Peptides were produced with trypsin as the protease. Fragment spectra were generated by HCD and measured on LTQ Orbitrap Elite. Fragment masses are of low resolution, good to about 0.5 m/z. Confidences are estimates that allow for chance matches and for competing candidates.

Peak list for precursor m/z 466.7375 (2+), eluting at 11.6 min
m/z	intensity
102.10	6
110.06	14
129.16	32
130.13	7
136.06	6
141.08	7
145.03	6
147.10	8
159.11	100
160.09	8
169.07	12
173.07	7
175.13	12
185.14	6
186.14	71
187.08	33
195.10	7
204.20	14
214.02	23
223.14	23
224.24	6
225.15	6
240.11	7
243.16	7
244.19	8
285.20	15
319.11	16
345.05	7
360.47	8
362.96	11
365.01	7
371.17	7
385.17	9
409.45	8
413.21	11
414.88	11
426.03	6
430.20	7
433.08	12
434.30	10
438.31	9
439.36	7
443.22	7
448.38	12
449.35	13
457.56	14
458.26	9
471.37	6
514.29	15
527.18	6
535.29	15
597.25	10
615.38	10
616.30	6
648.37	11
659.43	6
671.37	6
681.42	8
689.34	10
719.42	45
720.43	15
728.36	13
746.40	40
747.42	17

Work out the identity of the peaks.
y1-H2O: 129.16
y1: 147.10
a2: 186.14
y2: 204.20
b2: 214.02
b3: 285.20
y3: 319.11
y7(2+): 360.47
y4-H2O: 430.20
y4: 448.38
y5: 535.29
b6-NH3: 597.25
y6: 648.37
y7: 719.42
y7+i: 720.43

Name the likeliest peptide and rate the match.
NVALSEDGK
ID confidence: 0.99

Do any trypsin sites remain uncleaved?
Zero missed sites.

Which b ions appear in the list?
b2 and b3.

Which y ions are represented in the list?
y1, y2, y3, y4, y5, y6 and y7.